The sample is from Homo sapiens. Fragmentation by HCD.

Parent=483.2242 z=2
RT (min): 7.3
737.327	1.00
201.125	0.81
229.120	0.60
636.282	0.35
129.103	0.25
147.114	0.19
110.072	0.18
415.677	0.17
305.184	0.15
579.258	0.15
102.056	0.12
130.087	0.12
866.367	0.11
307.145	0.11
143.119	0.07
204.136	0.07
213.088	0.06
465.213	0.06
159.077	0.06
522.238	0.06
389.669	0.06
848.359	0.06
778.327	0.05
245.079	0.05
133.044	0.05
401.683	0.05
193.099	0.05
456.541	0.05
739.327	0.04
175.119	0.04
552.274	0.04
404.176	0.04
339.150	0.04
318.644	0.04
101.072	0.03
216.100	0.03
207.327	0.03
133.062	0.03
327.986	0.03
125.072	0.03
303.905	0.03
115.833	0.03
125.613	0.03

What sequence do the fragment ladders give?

At charge 2+, a precursor m/z of 483.2242 gives a neutral mass of 964.434 Da.

From the C-terminus, the y series, with water plus one proton (19.018) as its origin:
y1 147.114: +128.096 = K
y2 204.136: +57.022 = G
y3 305.184: +101.048 = T
y4 465.213: +160.029 = C(+57.02)
y5 522.238: +57.025 = G
y6 579.258: +57.020 = G
y7 636.282: +57.024 = G
y8 737.327: +101.045 = T
y9 866.367: +129.040 = maybe E
The gap from the last y ion to the whole peptide (MH+) is 99.07, which corresponds to V

These steps get as far as V<129.040>TGGGC(+57.02)TGK, leaving the gaps open.

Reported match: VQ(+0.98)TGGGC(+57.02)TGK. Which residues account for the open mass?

129.040: Q(+0.98), 129.043 by calculation
The whole peptide comes to 964.428 Da, against 964.434 measured.

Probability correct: 99%
Interpreted peaks: y1-H2O+ = 129.103 | y1-NH3+ = 130.087 | C(cam) immonium = 133.044 | y1+ = 147.114 | int. TG = 159.077 | a2+ = 201.125 | y2+ = 204.136 | int. TGG = 216.100 | b2+ = 229.120 | y3+ = 305.184 | y7++ = 318.644 | y4+ = 465.213 | y5+ = 522.238 | y6+ = 579.258 | y7+ = 636.282 | y8+ = 737.327 | y9-H2O+ = 848.359 | y9+ = 866.367